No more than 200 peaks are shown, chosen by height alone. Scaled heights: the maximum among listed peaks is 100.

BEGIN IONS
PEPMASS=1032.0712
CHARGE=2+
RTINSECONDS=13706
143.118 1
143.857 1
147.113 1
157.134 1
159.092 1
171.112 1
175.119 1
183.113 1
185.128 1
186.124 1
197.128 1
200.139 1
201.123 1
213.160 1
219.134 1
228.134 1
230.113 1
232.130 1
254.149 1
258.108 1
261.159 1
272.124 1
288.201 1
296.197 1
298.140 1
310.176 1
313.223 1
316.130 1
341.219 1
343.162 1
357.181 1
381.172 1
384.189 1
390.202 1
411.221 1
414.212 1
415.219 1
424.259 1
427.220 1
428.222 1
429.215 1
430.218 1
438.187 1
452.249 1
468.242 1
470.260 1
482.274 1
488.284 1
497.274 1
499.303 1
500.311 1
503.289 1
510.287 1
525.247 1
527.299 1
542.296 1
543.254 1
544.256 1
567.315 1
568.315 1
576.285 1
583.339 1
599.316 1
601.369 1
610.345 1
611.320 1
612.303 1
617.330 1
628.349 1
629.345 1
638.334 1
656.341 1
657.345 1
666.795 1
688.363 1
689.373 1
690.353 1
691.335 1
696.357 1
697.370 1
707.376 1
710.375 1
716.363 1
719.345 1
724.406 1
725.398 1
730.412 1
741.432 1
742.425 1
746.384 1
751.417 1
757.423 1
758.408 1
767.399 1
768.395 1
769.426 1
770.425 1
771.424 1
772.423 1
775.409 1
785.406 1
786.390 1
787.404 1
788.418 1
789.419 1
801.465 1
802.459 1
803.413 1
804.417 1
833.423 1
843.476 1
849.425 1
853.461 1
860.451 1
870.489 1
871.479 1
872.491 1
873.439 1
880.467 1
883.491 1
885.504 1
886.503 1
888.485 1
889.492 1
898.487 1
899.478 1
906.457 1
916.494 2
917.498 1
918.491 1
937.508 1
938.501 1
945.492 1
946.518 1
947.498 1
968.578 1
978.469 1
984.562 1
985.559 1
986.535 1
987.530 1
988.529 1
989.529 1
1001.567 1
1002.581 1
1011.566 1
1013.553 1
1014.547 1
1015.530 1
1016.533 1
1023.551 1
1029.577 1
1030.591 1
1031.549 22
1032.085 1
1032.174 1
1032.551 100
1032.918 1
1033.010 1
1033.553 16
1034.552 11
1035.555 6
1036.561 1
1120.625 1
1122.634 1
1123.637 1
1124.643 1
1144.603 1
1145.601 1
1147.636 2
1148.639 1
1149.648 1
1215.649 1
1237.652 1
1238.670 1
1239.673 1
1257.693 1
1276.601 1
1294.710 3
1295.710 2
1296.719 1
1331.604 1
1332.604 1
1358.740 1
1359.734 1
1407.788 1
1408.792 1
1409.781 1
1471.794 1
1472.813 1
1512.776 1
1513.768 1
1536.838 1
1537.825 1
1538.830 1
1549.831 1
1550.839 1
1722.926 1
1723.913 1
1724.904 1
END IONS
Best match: LGGIWELFIPGLAEGSLYK
Reliability: probable
Close rivals: none in contention
Precursor error: +6.8 ppm; Cleavages seen: 15 of 18; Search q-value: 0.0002; Measured neutral mass: 2062.128 Da
Identified fragments: 147.113 [y1], 310.176 [y2], 510.287 [y4], 567.315 [y5], 696.357 [y6], 767.399 [y7], 937.508 [y9], 1147.636 [y11], 1294.710 [y12], 1407.788 [y13], 1536.838 [y14], 1722.926 [y15], 171.112 [b2], 228.134 [b3], 341.219 [b4], 527.299 [b5], 656.341 [b6], 769.426 [b7], 916.494 [b8], 1029.577 [b9], 638.334 [b6-H2O], 751.417 [b7-H2O], 898.487 [b8-H2O], 1011.566 [b9-H2O], 143.118 [a2], 200.139 [a3], 313.223 [a4], 499.303 [a5], 628.349 [a6], 741.432 [a7], 1023.551 [precursor-NH3++], 157.134 [int. LA-CO], 183.113 [int. SL-H2O], 185.128 [int. LA], 201.123 [int. SL], 258.108 [int. AEG], 261.159 [int. LF], 316.130 [int. WE], 390.202 [int. ELF], 414.212 [int. GGIW], 429.215 [int. IWE], 503.289 [int. ELFI], 542.296 [int. IWEL], 576.285 [int. WELF], 159.092 [immonium W], 415.219 [int. GGIW 13C], 430.218 [int. IWE 13C], 568.315 [y5 13C], 657.345 [b6 13C], 770.425 [b7 13C], 771.424 [b7 13C2], 772.423 [b7 13C3], 917.498 [b8 13C], 1148.639 [y11 13C], 1149.648 [y11 13C2], 1295.710 [y12 13C], 1296.719 [y12 13C2], 1408.792 [y13 13C]

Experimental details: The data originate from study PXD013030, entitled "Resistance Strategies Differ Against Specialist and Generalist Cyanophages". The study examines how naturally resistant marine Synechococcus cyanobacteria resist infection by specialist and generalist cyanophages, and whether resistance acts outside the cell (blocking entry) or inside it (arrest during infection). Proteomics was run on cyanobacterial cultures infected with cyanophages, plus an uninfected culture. Conditions of this sample: organism: Synechococcus; treatment: cyanophage infection. Protease for the digest: trypsin. Spectra were acquired by HCD fragmentation; the instrument was Q Exactive.